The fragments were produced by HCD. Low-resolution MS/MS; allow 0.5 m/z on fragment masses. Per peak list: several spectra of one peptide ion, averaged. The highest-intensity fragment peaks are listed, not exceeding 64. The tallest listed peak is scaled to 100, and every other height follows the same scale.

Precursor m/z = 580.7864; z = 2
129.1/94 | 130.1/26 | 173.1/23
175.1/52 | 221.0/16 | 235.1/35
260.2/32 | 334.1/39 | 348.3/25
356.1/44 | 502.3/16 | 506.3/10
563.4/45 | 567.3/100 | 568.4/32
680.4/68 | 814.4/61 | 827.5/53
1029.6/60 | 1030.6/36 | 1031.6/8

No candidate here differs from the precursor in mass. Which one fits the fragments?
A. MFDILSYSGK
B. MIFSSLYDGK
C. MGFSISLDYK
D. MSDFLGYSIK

Option: D; peptide: MSDFLGYSIK.

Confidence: confident
Fragment ions: y1-H2O 129.1; y2 260.2; b3 334.1; y9-H2O++ 506.3; y5 567.3; y5 13C 568.4; y6 680.4; b7 814.4; y7 827.5; y9 1029.6; y9 13C 1030.6